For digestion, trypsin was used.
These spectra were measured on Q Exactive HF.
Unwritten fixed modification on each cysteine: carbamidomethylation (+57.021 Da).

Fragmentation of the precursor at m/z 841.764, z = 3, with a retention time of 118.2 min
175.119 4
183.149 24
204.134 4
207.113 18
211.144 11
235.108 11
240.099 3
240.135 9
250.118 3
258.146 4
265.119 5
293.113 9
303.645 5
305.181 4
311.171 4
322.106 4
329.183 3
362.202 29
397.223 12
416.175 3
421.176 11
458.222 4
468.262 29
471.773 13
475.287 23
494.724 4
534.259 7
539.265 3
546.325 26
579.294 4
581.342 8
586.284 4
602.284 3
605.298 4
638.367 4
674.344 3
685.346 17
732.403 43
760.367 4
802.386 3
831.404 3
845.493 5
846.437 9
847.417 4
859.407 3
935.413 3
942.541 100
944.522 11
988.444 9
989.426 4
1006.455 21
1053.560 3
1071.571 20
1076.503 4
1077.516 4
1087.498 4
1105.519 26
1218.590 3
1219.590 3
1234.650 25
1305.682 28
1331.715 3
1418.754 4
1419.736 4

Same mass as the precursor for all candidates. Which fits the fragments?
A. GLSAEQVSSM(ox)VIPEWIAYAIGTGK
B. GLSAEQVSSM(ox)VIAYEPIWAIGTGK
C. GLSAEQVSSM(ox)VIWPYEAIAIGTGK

Answer: B (GLSAEQVSSM(ox)VIAYEPIWAIGTGK). The b and y ions that match come to 16 for A, 22 for B and 16 for C.

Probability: 0.99
Fragment ions:
m/z 183.149: int PI-CO
m/z 204.134: y2
m/z 207.113: int AY-CO
m/z 211.144: int PI
m/z 235.108: int AY
m/z 240.135: b3-H2O
m/z 258.146: b3
m/z 265.119: int YE-CO
m/z 293.113: int YE
m/z 305.181: y3
m/z 311.171: b4-H2O
m/z 322.106: int SSM(ox)
m/z 329.183: b4
m/z 362.202: y4
m/z 397.223: int PIW
m/z 416.175: int SAEQ
m/z 421.176: int VSSM(ox)
m/z 458.222: b5
m/z 468.262: int PIWA
m/z 471.773: y9(2+)
m/z 475.287: y5
m/z 546.325: y6
m/z 581.342: int PIWAI
m/z 586.284: b6
m/z 638.367: int PIWAIG
m/z 685.346: b7
m/z 732.403: y7
m/z 845.493: y8
m/z 859.407: b9
m/z 942.541: y9
m/z 988.444: b10-H2O
m/z 989.426: b10-NH3
m/z 1006.455: b10
m/z 1053.560: y10-H2O
m/z 1071.571: y10
m/z 1087.498: b11-H2O
m/z 1105.519: b11
m/z 1218.590: b12
m/z 1219.590: b12+i
m/z 1234.650: y11
m/z 1305.682: y12
m/z 1418.754: y13